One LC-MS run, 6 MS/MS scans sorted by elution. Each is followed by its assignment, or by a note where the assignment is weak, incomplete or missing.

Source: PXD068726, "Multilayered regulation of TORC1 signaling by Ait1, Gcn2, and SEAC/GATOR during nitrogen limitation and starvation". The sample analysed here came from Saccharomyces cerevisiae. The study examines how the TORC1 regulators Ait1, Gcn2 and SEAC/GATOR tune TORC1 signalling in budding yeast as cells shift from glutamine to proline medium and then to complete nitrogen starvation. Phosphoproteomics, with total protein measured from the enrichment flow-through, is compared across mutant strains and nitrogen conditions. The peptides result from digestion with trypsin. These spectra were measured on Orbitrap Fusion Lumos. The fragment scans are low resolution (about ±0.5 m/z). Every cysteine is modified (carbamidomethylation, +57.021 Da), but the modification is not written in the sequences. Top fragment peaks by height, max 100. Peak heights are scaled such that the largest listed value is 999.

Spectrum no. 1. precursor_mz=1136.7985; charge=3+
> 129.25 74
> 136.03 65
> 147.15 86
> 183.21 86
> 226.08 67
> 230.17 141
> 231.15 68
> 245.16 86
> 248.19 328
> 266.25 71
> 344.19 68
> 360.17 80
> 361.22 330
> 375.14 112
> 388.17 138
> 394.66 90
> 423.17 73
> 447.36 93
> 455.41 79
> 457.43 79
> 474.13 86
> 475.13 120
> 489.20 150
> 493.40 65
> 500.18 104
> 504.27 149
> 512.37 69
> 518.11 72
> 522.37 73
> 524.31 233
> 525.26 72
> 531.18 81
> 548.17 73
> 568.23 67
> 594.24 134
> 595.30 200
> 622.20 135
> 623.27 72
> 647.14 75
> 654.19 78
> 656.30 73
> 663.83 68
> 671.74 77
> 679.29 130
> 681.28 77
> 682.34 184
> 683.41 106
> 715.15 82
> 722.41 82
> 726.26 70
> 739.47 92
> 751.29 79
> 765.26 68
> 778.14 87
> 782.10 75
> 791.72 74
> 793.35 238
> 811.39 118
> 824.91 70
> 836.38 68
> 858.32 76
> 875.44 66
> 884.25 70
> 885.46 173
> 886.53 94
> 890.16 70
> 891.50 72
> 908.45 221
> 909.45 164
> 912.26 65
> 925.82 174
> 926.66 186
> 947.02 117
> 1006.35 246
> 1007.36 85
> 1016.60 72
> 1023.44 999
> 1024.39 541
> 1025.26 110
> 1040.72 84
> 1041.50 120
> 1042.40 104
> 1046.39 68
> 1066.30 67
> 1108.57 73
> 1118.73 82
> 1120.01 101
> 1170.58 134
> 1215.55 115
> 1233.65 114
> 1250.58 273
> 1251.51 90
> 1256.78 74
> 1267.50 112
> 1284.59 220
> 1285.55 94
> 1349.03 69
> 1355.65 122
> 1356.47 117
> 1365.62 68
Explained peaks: 147.15 -> y1+, 248.19 -> y2+, 361.22 -> y3+, 524.31 -> y4+, 595.30 -> y5+, 682.34 -> y6+, 811.39 -> y7+, 1041.50 -> y9+, 1170.58 -> y10+, 1284.59 -> y11+, 1355.65 -> y12+, 1365.62 -> y24++, 388.17 -> b4+, 475.13 -> b5+, 622.20 -> b6+, 679.29 -> b7+, 793.35 -> b8+, 1023.44 -> b10+, 1250.58 -> b12+, 1120.01 -> b21++, 230.17 -> y2-H2O+, 344.19 -> y3-NH3+, 1267.50 -> y11-NH3+, 1006.35 -> b10-NH3+, 360.17 -> a4+, 136.03 -> imm(Y), 525.26 -> y4+ isotope, 623.27 -> b6+ isotope, 683.41 -> y6+ isotope, 1007.36 -> b10-NH3+ isotope, 1024.39 -> b10+ isotope, 1251.51 -> b12+ isotope, 1285.55 -> y11+ isotope, 1356.47 -> y12+ isotope
Proposed sequence: RGSSSFGNDDINNNDDDDDANEDDESAYLTK
How sure: very strong
Bonds covered: 18 of 30
Protein's organism: Saccharomyces cerevisiae
Precursor neutral mass: 3407.374 Da

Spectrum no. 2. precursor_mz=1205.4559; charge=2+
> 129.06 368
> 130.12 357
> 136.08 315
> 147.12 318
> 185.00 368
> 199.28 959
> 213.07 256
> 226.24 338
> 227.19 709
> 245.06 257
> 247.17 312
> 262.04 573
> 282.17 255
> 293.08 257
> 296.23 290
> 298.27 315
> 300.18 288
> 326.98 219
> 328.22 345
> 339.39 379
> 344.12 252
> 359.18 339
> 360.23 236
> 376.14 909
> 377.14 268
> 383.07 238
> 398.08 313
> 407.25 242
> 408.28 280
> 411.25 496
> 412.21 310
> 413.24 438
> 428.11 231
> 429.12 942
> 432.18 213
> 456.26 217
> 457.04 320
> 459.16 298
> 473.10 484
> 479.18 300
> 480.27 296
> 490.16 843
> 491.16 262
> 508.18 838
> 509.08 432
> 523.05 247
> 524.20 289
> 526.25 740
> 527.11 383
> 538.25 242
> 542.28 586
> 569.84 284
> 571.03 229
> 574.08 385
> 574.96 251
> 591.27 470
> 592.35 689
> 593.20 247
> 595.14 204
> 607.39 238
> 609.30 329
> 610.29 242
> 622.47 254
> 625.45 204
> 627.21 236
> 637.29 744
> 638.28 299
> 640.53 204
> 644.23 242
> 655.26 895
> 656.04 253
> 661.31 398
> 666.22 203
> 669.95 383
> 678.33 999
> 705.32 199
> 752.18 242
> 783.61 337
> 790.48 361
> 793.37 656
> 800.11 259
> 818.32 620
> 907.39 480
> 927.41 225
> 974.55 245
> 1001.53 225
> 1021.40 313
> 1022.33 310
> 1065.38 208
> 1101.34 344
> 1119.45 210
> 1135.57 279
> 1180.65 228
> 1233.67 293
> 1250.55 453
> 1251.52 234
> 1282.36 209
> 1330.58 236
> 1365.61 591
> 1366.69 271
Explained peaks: 147.12 -> y1+, 262.04 -> y2+, 490.16 -> y4+, 591.27 -> y5+, 678.33 -> y6+, 793.37 -> y7+, 907.39 -> y8+, 1021.40 -> y9+, 1135.57 -> y10+, 1250.55 -> y11+, 1365.61 -> y12+, 227.19 -> b2+, 296.23 -> b3-H3PO4+, 411.25 -> b4-H3PO4+, 526.25 -> b5-H3PO4+, 655.26 -> b6-H3PO4+, 818.32 -> b7-H3PO4+, 199.28 -> a2+, 376.14 -> y3+ or b3-H2O+, 136.08 -> imm(Y), 1251.52 -> y11+ isotope, 1366.69 -> y12+ isotope
Proposed sequence: LLS(+79.97)DDEYEDDNNNDSTNNDK
How sure: very strong
Bonds covered: 12 of 19
Protein's organism: Saccharomyces cerevisiae
Precursor neutral mass: 2408.897 Da

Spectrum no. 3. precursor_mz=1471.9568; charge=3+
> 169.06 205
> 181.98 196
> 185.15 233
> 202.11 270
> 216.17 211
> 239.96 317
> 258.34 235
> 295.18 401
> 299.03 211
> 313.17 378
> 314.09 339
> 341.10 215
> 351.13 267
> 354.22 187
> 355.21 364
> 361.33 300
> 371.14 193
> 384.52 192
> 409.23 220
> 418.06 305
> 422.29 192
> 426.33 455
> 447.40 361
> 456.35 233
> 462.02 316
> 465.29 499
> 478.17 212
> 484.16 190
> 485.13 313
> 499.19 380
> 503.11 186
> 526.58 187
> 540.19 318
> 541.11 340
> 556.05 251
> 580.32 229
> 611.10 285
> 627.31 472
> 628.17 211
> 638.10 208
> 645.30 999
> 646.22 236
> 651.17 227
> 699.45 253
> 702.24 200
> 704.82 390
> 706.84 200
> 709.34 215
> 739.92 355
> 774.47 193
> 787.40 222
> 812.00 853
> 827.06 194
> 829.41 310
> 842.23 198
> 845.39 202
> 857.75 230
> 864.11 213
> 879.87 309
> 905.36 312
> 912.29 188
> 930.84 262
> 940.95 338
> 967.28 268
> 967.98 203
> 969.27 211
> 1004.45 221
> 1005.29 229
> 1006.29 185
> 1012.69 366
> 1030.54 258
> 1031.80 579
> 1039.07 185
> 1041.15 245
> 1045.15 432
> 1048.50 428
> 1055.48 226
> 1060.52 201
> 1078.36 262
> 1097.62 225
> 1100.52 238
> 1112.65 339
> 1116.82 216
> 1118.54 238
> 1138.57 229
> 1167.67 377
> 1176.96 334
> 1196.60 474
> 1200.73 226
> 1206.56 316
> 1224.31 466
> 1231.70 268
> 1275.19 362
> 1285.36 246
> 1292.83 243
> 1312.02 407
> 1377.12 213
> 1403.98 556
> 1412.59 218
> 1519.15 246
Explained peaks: 447.40 -> y4+, 645.30 -> y6+, 774.47 -> y7+, 845.39 -> y8+, 1055.48 -> y10+, 829.41 -> y15++, 1048.50 -> y19++, 1519.15 -> y28++, 202.11 -> b2+, 418.06 -> b4+, 1004.45 -> b9+, 216.17 -> y2-H2O+, 1138.57 -> y11-H2O+, 185.15 -> b2-NH3+
Proposed sequence: SNESLDDNEEEDGVT(+79.97)GTTTEDVT(+79.97)GTSREETPLAEPTNVSK
How sure: very weak
Not ruled out: SNESLDDNEEEDGVTGT(+79.97)TTEDVT(+79.97)GTSREETPLAEPTNVSK - very weak; SNESLDDNEEEDGVTGTT(+79.97)TEDVT(+79.97)GTSREETPLAEPTNVSK - very weak; SNESLDDNEEEDGVTGTTT(+79.97)EDVT(+79.97)GTSREETPLAEPTNVSK - very weak
The fragments leave the site open.
Precursor neutral mass: 4412.849 Da

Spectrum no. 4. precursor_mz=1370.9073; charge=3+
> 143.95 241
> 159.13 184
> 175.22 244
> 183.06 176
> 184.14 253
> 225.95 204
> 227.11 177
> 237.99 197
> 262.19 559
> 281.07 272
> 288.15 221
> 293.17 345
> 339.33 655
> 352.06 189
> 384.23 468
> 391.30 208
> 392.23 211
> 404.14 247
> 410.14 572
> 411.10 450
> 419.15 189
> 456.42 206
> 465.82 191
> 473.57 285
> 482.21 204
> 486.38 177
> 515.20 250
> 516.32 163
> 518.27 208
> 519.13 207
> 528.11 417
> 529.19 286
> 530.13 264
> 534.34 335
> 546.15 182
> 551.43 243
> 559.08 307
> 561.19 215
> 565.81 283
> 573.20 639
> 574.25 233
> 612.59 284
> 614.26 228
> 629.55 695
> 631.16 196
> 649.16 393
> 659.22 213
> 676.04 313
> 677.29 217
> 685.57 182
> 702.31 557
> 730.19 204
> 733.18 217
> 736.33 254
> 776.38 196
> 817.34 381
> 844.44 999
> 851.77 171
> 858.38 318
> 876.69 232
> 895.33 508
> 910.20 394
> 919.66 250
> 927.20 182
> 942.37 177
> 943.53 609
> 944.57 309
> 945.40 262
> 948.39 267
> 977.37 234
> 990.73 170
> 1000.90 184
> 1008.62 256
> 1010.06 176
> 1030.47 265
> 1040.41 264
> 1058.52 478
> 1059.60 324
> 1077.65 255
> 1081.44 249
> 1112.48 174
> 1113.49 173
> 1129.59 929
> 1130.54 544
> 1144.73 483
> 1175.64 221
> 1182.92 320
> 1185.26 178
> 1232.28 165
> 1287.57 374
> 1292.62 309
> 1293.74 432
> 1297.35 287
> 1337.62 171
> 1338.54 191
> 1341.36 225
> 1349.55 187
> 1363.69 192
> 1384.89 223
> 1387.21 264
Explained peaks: 175.22 -> y1+, 262.19 -> y2+, 391.30 -> y3+, 528.11 -> y4+, 844.44 -> y7+, 943.53 -> y8+, 1058.52 -> y9+, 1129.59 -> y10+, 1292.62 -> y11+, 1363.69 -> y12+, 948.39 -> b8+, 1349.55 -> b11+, 817.34 -> b7-H2O+, 1338.54 -> precursor-H3PO4+++, 159.13 -> imm(W), 944.57 -> y8+ isotope, 1059.60 -> y9+ isotope, 1130.54 -> y10+ isotope
Proposed sequence: TSQEYEPIQWSDESQTNNDS(+79.97)VNDAYADVNTTHESR
How sure: very weak
Not ruled out: TSQEYEPIQWS(+79.97)DESQTNNDSVNDAYADVNTTHESR - very weak; TSQEYEPIQWSDES(+79.97)QTNNDSVNDAYADVNTTHESR - very weak; TS(+79.97)QEYEPIQWSDESQTNNDSVNDAYADVNTTHESR - very weak
The fragments leave the site open.
Precursor neutral mass: 4109.700 Da

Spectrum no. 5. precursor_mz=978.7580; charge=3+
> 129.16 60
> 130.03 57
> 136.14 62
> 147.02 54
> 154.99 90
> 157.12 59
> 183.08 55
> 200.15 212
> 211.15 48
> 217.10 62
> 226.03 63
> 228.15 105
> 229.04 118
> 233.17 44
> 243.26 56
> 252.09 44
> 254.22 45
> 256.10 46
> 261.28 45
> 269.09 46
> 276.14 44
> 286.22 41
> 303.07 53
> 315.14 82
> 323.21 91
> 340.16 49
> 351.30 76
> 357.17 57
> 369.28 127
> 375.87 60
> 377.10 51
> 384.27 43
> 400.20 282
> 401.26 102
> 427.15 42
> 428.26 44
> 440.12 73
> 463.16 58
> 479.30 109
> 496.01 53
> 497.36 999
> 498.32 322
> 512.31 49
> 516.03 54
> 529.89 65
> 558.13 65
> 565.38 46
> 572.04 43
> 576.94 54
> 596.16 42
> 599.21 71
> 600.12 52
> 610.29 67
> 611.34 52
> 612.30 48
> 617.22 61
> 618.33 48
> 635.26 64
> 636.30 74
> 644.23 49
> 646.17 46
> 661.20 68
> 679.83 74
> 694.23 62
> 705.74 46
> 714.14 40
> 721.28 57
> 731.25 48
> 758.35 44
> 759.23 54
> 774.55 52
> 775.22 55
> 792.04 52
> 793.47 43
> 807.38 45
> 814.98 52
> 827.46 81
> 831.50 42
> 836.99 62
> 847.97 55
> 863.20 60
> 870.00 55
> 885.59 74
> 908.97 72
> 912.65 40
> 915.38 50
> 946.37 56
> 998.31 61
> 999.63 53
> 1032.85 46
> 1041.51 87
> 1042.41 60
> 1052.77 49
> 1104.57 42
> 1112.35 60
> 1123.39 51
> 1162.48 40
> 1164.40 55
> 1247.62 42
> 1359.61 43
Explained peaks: 147.02 -> y1+, 303.07 -> y3+, 400.20 -> y4+, 497.36 -> y5+, 610.29 -> y6+, 885.59 -> y8+, 814.98 -> y15++, 228.15 -> b2+, 315.14 -> b3+, 558.13 -> b5+, 1104.57 -> b10+, 229.04 -> y2-NH3+, 479.30 -> y5-H2O+, 1041.51 -> y10-H3PO4+, 827.46 -> b8-NH3+, 200.15 -> a2+, 136.14 -> imm(Y), 401.26 -> y4+ isotope, 498.32 -> y5+ isotope, 1042.41 -> y10-H3PO4+ isotope
Proposed sequence: NISENGNDPYSDDTDSASS(+79.97)FQLPPGVK
How sure: weak
Not ruled out: NISENGNDPYSDDTDSAS(+79.97)SFQLPPGVK - very weak; NISENGNDPYSDDTDS(+79.97)ASSFQLPPGVK - very weak
The fragments leave the site open.
Protein's organism: Saccharomyces cerevisiae
Precursor neutral mass: 2933.252 Da

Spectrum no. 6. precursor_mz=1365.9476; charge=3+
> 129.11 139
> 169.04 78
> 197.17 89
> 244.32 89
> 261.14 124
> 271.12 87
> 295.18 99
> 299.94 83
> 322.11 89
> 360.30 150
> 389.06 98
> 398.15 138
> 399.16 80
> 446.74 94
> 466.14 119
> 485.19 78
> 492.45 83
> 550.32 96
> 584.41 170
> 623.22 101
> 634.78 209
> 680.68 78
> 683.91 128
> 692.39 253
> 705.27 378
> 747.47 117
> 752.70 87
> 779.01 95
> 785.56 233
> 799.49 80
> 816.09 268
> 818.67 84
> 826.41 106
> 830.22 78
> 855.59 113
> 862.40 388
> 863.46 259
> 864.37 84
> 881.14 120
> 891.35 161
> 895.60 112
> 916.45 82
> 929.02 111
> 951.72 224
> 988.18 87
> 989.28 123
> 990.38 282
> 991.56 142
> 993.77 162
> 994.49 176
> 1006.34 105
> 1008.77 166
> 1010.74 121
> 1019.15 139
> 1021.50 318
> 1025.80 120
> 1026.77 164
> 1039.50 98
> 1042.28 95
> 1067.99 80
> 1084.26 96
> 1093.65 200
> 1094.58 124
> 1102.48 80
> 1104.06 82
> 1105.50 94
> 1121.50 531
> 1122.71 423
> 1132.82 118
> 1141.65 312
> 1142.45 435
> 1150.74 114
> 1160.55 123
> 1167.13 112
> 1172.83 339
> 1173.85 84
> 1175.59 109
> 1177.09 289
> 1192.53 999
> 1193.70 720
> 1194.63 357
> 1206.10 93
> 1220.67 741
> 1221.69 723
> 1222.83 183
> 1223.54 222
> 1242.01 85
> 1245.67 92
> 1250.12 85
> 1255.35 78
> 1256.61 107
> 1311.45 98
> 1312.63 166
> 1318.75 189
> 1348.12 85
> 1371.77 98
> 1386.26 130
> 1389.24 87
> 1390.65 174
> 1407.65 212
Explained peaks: 261.14 -> y2+, 705.27 -> y6+, 1021.50 -> y9+, 1223.54 -> y11+, 1407.65 -> y13+, 398.15 -> b3+, 485.19 -> b4+, 584.41 -> b5+, 747.47 -> b6+, 862.40 -> b7+, 1121.50 -> b9+, 1220.67 -> b10+, 1105.50 -> b19++, 129.11 -> a1+ or y1-H2O+, 863.46 -> b7+ isotope
Proposed sequence: RQISVYDQMVPVIS(+79.97)DEGPNFFADPSSDTNTSNDQNK
How sure: weak
Not ruled out: RQISVYDQMVPVISDEGPNFFADPS(+79.97)SDTNTSNDQNK - very weak
The fragments leave the site open.
Protein's organism: Saccharomyces cerevisiae
Precursor neutral mass: 4094.821 Da